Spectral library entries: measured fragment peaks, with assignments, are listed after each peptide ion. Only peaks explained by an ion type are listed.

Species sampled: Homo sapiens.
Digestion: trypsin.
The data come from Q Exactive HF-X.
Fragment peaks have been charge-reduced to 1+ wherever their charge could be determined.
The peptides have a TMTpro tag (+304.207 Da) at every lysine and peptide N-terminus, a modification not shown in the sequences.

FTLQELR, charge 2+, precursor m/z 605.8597
```
(1210.7128, 65) = precursor
(923.5192, 20) = b5
(794.4745, 21) = b4
(759.4359, 9) = y6
(666.4159, 27) = b3
(658.3875, 9) = y5
(553.3317, 32) = b2
(545.3055, 5) = y4
(535.3201, 7) = b2-H2O
(452.2851, 16) = b1
(424.2880, 7) = a1
(417.2452, 5) = y3
(371.1921, 7) = internal LQE
(343.1970, 5) = internal TLQ
(305.2142, 50) = cleaved tag
(288.2032, 96) = y2
(271.1765, 18) = y2-NH3
(175.1191, 100) = y1
(158.0925, 27) = y1-NH3
(120.0811, 26) = imm. F
(112.0874, 9) = imm. R-NH3
```
Confidence: confident